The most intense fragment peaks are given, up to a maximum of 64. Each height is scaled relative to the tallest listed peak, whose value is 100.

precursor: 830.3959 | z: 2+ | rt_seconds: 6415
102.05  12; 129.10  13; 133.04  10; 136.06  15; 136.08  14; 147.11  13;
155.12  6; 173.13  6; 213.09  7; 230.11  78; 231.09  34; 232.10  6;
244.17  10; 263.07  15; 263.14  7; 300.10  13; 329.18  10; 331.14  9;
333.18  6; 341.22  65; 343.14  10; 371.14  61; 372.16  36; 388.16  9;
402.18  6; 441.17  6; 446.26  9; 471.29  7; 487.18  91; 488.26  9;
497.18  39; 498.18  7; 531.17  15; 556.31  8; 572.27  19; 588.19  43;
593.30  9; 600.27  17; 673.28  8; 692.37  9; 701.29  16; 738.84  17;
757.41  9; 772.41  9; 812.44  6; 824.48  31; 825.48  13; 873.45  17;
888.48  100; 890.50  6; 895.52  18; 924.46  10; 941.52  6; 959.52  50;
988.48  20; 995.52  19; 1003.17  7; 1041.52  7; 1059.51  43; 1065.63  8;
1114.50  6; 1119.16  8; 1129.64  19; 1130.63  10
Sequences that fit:
1) C[Pyro-carbamidomethyl]VGAC[Carbamidomethyl]GLAPVVM[Oxidation]IGEK (prob. 70%)
Measured neutral mass: 1658.777 Da
Marked peaks: 102.05 immonium E; 129.10 y1-H2O; 133.04 immonium C(cam); 147.11 y1; 300.10 b3; 331.14 C[Carbamidomethyl]GL internal; 333.18 y3; 343.14 a4; 371.14 b4; 388.16 VGAC[Carbamidomethyl] internal; 402.18 AC[Carbamidomethyl]GL internal; 446.26 y4; 531.17 b5; 556.31 y11-H2O++; 588.19 b6; 593.30 y5; 692.37 y6; 824.48 y8-CH4SO; 888.48 y8; 895.52 y9-CH4SO; 941.52 y9-H2O; 959.52 y9; 1065.63 y11-CH4SO; 1129.64 y11

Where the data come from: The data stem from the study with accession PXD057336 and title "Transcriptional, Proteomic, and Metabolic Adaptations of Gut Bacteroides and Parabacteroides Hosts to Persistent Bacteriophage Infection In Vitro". Proteolytic enzyme: trypsin. Spectra were acquired by HCD fragmentation; the instrument was Orbitrap Exploris 480.